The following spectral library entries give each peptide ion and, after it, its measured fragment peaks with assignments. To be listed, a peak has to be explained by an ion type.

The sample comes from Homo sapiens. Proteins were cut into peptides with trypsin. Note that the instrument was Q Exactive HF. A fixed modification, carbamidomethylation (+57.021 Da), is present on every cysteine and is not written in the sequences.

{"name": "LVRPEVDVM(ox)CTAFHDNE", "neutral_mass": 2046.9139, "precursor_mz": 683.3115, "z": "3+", "mz": [1055.55, 993.37, 976.34, 908.52, 833.34, 809.45, 732.29, 694.42, 661.25, 595.35, 514.19, 454.77, 400.16, 369.26, 285.13, 253.09, 227.10, 213.16, 185.16], "intensity": [91, 218, 70, 478, 152, 1000, 114, 103, 109, 91, 190, 55, 55, 115, 82, 62, 60, 90, 94], "annotation": ["b9+", "y8+", "y8-NH3+", "b8+", "y7+", "b7+", "y6+", "b6+", "y5+", "b5+", "y4+", "b8++", "FHD internal", "b3+", "FH internal", "HD internal", "PE internal", "b2+", "a2+"]}
Posterior probability: 99%

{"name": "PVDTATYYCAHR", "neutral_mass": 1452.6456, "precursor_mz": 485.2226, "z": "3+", "mz": [970.42, 869.37, 730.34, 706.31, 585.29, 567.28, 543.25, 413.20, 383.21, 312.16, 217.08, 199.07, 197.13, 175.12, 169.13, 136.08, 133.04, 110.07], "intensity": [127, 188, 56, 426, 66, 122, 461, 65, 206, 113, 58, 85, 95, 317, 326, 1000, 94, 166], "annotation": ["y7+", "y6+", "b7-H2O+", "y5+", "b6+", "b6-H2O+", "y4+", "b4+", "y3+", "b3+", "DT internal", "DT-H2O internal", "b2+", "y1+", "a2+", "immonium Y", "immonium C(cam)", "immonium H"]}
Posterior probability: 99%